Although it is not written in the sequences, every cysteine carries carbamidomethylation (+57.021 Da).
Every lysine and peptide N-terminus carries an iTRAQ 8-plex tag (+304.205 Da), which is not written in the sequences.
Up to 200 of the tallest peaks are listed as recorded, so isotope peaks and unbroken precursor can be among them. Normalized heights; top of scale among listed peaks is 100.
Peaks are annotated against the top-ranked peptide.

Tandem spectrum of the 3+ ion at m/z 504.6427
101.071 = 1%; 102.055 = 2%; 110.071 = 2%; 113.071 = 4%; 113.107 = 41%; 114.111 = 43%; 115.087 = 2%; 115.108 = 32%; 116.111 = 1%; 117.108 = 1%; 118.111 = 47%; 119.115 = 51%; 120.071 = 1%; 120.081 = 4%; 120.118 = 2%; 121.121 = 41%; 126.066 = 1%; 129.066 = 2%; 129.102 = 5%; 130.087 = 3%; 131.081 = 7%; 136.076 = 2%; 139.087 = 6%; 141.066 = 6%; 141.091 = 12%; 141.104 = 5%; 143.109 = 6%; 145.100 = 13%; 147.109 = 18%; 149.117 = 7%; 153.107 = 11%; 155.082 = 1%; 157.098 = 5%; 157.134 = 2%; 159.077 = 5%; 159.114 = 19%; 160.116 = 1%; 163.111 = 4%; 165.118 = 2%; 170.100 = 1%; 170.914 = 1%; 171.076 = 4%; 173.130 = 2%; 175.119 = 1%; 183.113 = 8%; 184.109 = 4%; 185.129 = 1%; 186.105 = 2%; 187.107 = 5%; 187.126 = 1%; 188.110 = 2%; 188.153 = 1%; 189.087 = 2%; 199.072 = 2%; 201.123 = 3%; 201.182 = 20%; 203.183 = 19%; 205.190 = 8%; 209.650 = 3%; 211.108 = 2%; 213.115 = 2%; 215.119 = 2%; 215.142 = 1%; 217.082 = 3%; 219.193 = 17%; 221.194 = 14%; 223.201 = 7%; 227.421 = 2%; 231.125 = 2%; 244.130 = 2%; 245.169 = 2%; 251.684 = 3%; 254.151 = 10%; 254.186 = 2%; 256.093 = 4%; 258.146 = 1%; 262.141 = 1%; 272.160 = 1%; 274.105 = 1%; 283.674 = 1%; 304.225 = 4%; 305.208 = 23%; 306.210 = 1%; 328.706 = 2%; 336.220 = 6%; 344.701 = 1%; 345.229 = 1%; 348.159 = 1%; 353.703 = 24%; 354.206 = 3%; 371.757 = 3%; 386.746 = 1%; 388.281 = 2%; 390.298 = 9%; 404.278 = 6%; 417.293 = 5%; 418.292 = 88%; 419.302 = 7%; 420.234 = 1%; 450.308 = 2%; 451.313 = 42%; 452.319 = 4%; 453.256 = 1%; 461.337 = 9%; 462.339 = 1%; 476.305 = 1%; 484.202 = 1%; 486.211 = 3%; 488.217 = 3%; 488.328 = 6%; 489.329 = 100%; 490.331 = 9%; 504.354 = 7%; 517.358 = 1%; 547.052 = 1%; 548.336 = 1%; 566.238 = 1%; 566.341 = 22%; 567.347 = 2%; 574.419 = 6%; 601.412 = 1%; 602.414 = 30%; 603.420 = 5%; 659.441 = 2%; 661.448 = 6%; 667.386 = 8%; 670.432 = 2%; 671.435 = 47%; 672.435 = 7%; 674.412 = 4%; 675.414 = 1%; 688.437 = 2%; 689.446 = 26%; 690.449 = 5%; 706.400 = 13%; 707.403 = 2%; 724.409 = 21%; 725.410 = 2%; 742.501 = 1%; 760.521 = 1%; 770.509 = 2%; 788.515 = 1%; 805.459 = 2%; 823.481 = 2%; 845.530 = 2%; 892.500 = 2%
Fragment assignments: 113.107 -> reporter ion | 114.111 -> reporter ion | 115.108 -> reporter ion | 116.111 -> reporter ion | 117.108 -> reporter ion | 118.111 -> reporter ion | 119.115 -> reporter ion | 120.118 -> reporter ion | 121.121 -> reporter ion | 129.102 -> int VG-CO | 131.081 -> int GT-CO | 141.066 -> int GT-H2O | 157.098 -> int VG | 157.134 -> int AL-CO | 159.077 -> int GT | 183.113 -> int LS-H2O | 185.129 -> int AL | 187.107 -> int SV | 189.087 -> int TD-CO | 199.072 -> int TD-H2O | 201.123 -> int LS | 217.082 -> int TD | 272.160 -> int ALS | 283.674 -> y2^2 | 305.208 -> cleaved tag | 306.210 -> cleaved tag iso1 | 353.703 -> y4-H2O^2 | 354.206 -> y4-H2O^2 iso1 | 390.298 -> a1 | 418.292 -> b1 | 451.313 -> y1 | 452.319 -> y1 iso1 | 461.337 -> a2 | 462.339 -> a2 iso1 | 489.329 -> b2 | 490.331 -> b2 iso1 | 548.336 -> y2-H2O | 566.341 -> y2 | 567.347 -> y2 iso1 | 574.419 -> a3 | 602.414 -> b3 | 603.420 -> b3 iso1 | 661.448 -> a4 | 667.386 -> y3 | 671.435 -> b4-H2O | 672.435 -> b4-H2O iso1 | 689.446 -> b4 | 690.449 -> b4 iso1 | 706.400 -> y4-H2O | 707.403 -> y4-H2O iso1 | 724.409 -> y4 | 725.410 -> y4 iso1 | 760.521 -> a5 | 770.509 -> b5-H2O | 788.515 -> b5 | 805.459 -> y5-H2O | 823.481 -> y5 | 845.530 -> b6 | 892.500 -> y6-H2O
Likeliest peptide: LALSVGTDK (99%)
Chemical formula: C53[13C]14H118N16[15N]2O20
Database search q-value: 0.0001
Protein's organism: Capra hircus
Order not shown by the fragments: none

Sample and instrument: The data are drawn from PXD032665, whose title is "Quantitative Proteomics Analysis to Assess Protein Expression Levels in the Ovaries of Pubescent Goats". Source organism: Capra hircus. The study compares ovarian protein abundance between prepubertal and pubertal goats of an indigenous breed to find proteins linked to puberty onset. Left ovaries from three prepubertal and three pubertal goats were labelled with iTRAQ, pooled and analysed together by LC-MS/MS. Conditions of this sample: strain: Anhui white goat; material: ovary; itraq mix: prepubertal and pubertal ovaries. Proteins were cut into peptides with trypsin. Note that the instrument was Q Exactive HF.